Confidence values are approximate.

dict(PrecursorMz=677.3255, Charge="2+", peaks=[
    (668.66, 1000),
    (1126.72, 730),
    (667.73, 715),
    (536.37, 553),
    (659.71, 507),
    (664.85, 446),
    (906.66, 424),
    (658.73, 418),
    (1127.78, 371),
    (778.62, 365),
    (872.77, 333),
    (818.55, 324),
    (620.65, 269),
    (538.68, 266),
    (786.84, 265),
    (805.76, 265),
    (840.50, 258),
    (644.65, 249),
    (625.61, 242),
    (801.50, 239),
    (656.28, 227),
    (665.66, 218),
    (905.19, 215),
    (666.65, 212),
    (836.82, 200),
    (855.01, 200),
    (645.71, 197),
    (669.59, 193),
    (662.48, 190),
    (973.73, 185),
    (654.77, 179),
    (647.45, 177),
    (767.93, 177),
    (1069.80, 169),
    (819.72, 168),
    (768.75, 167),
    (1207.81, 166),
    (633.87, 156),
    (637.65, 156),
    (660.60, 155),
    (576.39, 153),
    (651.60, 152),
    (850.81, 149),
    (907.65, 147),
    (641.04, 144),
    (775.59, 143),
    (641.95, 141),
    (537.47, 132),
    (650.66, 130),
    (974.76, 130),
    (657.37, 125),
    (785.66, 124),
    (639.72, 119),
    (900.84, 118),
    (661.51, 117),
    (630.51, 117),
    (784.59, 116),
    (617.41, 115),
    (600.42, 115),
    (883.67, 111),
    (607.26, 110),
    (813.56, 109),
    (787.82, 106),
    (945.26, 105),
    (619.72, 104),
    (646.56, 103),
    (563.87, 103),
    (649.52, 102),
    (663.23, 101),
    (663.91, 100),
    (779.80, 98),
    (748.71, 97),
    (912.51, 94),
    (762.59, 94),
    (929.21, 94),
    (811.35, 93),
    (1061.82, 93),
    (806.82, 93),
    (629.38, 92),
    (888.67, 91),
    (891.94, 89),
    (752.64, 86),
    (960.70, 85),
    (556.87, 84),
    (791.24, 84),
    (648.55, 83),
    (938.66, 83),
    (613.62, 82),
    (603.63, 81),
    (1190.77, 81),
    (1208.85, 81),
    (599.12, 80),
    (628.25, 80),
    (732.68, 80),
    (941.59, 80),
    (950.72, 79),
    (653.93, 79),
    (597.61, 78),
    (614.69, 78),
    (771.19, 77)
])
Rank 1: NLGYQNQPEYK
Match probability: 0.99
Explained intensity: 28% | Order not shown by the fragments: N1-L2, N6-Q7, P8-Y10
Fragment ions:
  536.37 y(4)
  778.62 y(6) +NQ
  906.66 y(7) +Q
  1069.80 y(8) +Y
  1126.72 y(9) +G
  576.39 b(5)
  818.55 b(7) +NQ
  1207.81 b(10) +PEY
  801.50 b(7)-NH3
  668.66 precursor-H2O^2+
  537.47 y(4) 13C
  779.80 y(6) 13C
  819.72 b(7) 13C
  907.65 y(7) 13C
  1127.78 y(9) 13C
  1208.85 b(10) 13C

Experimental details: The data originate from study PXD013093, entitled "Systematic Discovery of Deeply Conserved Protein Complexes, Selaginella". Species of origin: Selaginella moellendorffii. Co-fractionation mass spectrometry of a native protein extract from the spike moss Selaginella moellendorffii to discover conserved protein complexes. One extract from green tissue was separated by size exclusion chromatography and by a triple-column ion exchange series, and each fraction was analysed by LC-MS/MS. Enzymatic digestion was performed using trypsin. Data were collected on Orbitrap Fusion Lumos. Fragment tolerance: 0.5 m/z.